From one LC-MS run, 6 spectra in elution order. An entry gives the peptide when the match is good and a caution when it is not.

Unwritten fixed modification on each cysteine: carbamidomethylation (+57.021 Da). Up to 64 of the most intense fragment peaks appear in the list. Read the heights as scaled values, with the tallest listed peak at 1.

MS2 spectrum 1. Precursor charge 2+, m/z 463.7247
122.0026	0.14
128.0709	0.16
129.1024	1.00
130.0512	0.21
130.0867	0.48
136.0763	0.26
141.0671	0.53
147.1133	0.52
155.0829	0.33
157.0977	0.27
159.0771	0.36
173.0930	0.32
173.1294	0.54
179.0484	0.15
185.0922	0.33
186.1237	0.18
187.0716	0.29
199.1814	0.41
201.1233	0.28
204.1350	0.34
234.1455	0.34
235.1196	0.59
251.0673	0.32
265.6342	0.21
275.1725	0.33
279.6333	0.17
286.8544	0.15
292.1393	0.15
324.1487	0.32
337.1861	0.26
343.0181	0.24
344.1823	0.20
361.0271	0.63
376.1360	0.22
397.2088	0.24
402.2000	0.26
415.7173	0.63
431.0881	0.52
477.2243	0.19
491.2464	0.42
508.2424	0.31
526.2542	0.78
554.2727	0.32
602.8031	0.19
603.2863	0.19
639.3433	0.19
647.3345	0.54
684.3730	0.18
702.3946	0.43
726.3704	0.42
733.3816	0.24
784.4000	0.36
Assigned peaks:
- 147.1133: y1+
- 234.1455: y2+
- 397.2088: y3+
- 526.2542: y4+
- 639.3433: y5+
- 726.3704: y6+
- 129.1024: y1-H2O+
- 130.0867: y1-NH3+
- 508.2424: y4-H2O+
- 173.0930: a2+
- 136.0763: Imm-Y
Best hit: EASIEYSK
Assignment confidence: 0.98
Molecular formula: C40H63N9O16
Error: -4.8 ppm
Bonds covered: 6 of 7
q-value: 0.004
Species: Aspergillus oryzae
Residues the ladder does not order: E1-A2
Looks chimeric with: ADPHWHGVSEAGK (3+, m/z 464.22): b2+ 187.0716, y2+ 204.1350, y3+ 275.1725, y5+ 491.2464, y7+ 647.3345, y8+ 784.4000

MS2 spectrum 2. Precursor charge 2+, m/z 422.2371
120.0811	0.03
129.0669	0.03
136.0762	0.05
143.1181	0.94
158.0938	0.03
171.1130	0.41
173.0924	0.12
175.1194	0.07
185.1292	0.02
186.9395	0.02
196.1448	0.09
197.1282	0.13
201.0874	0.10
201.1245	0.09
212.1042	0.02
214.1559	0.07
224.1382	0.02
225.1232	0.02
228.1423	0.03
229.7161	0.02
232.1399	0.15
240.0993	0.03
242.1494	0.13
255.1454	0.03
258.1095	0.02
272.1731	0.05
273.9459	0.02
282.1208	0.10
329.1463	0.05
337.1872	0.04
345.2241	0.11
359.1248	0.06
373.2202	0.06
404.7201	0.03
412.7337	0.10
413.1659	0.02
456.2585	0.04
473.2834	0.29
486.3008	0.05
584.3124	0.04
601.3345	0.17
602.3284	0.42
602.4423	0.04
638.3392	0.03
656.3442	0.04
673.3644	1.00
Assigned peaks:
- 175.1194: y1+
- 232.1399: y2+
- 345.2241: y3+
- 473.2834: y4+
- 602.3284: y5+
- 242.1494: b2+
- 158.0938: y1-NH3+
- 456.2585: y4-NH3+
- 584.3124: y5-H2O+
- 224.1382: b2-H2O+
- 225.1232: b2-NH3+
- 214.1559: a2+
Best hit: QLEQIGR
Assignment confidence: 0.30
Other candidates: QLEQLGR [0.30]; QIEQLGR [0.30]

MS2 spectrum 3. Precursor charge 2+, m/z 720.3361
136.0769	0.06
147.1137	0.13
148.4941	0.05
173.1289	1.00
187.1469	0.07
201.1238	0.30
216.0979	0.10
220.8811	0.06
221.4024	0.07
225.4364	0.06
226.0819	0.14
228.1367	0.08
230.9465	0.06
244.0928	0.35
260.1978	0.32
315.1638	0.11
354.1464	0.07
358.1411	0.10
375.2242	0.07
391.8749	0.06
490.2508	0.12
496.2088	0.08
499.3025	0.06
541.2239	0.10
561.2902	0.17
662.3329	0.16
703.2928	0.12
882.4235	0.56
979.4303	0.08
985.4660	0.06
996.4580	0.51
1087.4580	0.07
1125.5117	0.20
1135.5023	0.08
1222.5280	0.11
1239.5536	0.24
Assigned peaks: -
Best hit: unknown

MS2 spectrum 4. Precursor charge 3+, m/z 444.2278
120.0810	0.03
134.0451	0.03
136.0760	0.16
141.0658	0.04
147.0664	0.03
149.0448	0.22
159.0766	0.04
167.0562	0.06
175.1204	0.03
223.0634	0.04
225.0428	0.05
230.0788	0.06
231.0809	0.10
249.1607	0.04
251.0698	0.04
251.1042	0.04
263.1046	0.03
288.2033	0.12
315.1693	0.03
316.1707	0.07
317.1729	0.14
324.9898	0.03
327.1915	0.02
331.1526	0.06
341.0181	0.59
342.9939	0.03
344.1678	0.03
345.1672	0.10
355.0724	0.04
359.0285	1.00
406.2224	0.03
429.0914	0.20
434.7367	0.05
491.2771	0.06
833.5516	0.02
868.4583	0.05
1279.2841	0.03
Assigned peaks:
- 175.1204: y1+
- 288.2033: y2+
- 327.1915: y5++
- 406.2224: y7++
- 868.4583: y8+
- 434.7367: y8++
- 491.2771: y9++
- 159.0766: a2+
- 136.0760: Imm-Y
Best hit: ADYLGGTHIDLR
Assignment confidence: 0.90
Molecular formula: C58H91N17O19
Error: -4.6 ppm
Bonds covered: 6 of 11
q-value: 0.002
Species: Aspergillus oryzae
Residues the ladder does not order: A1-Y3, G6-T7, H8-D10

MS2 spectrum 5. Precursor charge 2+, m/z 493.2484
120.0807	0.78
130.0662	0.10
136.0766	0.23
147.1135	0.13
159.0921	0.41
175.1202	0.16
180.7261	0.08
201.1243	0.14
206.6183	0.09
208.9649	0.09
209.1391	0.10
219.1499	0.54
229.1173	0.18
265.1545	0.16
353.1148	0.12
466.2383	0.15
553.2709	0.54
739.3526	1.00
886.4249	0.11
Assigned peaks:
- 175.1202: y1+
- 466.2383: y4+
- 553.2709: y5+
- 739.3526: y6+
- 886.4249: y7+
- 219.1499: a2+
- 120.0807: Imm-F
- 136.0766: Imm-Y
- 159.0921: Imm-W
Best hit: VFWSGAYR
Assignment confidence: 0.95
Molecular formula: C48H64N12O11
Error: +0.5 ppm
Bonds covered: 5 of 7
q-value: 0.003
Species: Aspergillus oryzae
Residues the ladder does not order: G5-Y7

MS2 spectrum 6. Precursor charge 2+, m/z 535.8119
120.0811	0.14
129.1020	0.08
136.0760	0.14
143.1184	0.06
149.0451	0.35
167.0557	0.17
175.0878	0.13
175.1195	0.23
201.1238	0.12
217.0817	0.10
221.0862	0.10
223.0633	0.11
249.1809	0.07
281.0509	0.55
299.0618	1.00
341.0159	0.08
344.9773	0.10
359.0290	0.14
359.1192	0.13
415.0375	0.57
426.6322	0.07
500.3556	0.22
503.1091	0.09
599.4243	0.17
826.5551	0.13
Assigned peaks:
- 175.1195: y1+
- 500.3556: y4+
- 599.4243: y5+
- 826.5551: y7+
- 359.1192: b3+
- 217.0817: a2+
Best hit: DENLVIIVR
Assignment confidence: 0.95
Molecular formula: C47H83N13O15
Error: -3.7 ppm
Bonds covered: 5 of 8
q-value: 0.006
Species: Aspergillus oryzae
Residues the ladder does not order: D1-E2, I6-V8

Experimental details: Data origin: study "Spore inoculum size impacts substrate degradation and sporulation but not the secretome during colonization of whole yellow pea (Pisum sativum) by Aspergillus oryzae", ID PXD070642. Species listed for the study: Lathyrus oleraceus and Aspergillus oryzae RIB40. The study asks how spore inoculum size affects solid-state fermentation of whole yellow pea by Aspergillus oryzae, grown for 7 days. Aqueous extracts of colonized peas from different inoculum sizes were compared by secretome proteomics, alongside enzyme assays, colonization, biomass loss and sporulation. Sample details: material: aqueous extract of colonized pea; time: 7 days; medium: whole yellow pea (solid-state fermentation). Protease for the digest: trypsin. The instrument in this experiment was Orbitrap Exploris 480.